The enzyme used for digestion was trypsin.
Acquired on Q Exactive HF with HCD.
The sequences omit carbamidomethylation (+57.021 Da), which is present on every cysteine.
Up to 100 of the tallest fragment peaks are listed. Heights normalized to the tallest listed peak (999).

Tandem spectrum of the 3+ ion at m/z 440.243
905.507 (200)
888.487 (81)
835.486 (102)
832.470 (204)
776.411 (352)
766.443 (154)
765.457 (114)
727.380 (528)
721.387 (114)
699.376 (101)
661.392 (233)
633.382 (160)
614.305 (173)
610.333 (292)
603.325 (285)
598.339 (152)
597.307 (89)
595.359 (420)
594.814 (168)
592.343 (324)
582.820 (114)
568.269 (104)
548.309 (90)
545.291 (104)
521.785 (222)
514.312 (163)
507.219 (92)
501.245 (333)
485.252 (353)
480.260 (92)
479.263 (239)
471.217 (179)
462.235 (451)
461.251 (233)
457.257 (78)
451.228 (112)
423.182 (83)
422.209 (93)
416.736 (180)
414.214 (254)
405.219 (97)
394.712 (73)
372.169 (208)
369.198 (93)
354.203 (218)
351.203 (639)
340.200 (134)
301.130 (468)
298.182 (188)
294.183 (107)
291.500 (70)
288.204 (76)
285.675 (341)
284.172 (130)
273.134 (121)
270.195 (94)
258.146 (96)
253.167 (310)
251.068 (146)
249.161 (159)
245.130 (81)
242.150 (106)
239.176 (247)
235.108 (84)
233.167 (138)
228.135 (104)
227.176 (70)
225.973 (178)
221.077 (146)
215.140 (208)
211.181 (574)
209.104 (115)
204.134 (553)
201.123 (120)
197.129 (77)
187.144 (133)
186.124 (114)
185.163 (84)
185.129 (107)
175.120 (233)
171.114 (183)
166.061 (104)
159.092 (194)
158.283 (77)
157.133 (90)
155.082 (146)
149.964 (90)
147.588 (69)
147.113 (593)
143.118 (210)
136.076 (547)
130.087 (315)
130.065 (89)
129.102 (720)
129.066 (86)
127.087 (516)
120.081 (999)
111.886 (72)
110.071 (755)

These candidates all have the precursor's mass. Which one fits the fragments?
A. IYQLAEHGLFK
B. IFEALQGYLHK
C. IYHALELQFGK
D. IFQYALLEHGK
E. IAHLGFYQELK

Which one? C, IYHALELQFGK. Match counts for b and y ions: 6 for A, 3 for B, 13 for C, 3 for D and 4 for E.

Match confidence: 0.99
Peak annotations: 110.071: H immonium; 120.081: F immonium; 129.102: y1-H2O; 130.087: y1-NH3; 136.076: Y immonium; 147.113: y1; 186.124: y2-H2O; 204.134: y2; 249.161: a2; 351.203: y3; 372.169: internal YHA; 414.214: b3; 451.228: internal HALE; 457.257: a4; 461.251: y4-H2O; 462.235: y4-NH3; 479.263: y4; 485.252: b4; 521.785: y9++; 592.343: y5; 594.814: y10-NH3++; 598.339: b5; 603.325: y10++; 721.387: y6; 727.380: b6; 888.487: y8-NH3; 905.507: y8